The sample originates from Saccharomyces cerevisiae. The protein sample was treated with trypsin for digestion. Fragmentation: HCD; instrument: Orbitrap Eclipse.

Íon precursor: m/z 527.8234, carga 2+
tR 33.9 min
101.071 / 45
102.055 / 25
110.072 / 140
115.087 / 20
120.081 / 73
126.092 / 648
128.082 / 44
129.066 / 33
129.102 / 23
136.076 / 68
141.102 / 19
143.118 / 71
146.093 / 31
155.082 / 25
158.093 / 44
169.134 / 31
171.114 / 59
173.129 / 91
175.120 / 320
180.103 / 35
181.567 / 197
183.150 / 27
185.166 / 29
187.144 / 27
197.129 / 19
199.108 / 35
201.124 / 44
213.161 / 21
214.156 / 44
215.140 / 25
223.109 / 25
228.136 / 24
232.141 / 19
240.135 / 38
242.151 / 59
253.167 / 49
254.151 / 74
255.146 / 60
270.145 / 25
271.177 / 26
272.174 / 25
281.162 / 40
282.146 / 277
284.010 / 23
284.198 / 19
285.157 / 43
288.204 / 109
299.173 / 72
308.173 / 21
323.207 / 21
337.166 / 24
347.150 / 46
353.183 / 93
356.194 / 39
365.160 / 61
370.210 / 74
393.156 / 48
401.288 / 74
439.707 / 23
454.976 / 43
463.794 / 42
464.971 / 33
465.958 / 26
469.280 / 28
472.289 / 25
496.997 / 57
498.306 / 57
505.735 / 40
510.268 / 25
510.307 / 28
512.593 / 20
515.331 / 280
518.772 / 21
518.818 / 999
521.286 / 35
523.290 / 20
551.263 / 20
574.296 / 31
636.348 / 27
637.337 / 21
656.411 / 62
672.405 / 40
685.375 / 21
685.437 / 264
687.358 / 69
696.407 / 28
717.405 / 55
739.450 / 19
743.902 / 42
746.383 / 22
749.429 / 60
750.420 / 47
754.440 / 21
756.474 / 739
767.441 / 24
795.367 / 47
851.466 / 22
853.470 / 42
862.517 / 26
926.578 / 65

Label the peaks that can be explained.
175.120 (y1) | 288.204 (y2) | 401.288 (y3) | 515.331 (y4) | 685.437 (y5) | 756.474 (y6) | 926.578 (y7) | 463.794 (y7^2) | 299.173 (b2) | 370.210 (b3) | 767.441 (b6) | 158.093 (y1-NH3) | 498.306 (y4-NH3) | 739.450 (y6-NH3) | 281.162 (b2-H2O) | 282.146 (b2-NH3) | 353.183 (b3-NH3) | 523.290 (b4-NH3) | 636.348 (b5-H2O) | 637.337 (b5-NH3) | 749.429 (b6-H2O) | 750.420 (b6-NH3) | 862.517 (b7-H2O) | 101.071 (a1) | 271.177 (a2) | 518.818 (p-H2O^2) | 214.156 (int(K[+42.0106]A-CO)) | 228.136 (int(NL)) | 242.151 (int(K[+42.0106]A)) | 285.157 (int(K[+42.0106]N)) | 356.194 (int(AK[+42.0106]N)) | 469.280 (int(AK[+42.0106]NL)) | 126.092 (imm(K(ac)-NH3)) | 143.118 (imm(K(ac)))

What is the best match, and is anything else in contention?
QK[+42.0106]AK[+42.0106]NLLR (high, 90%)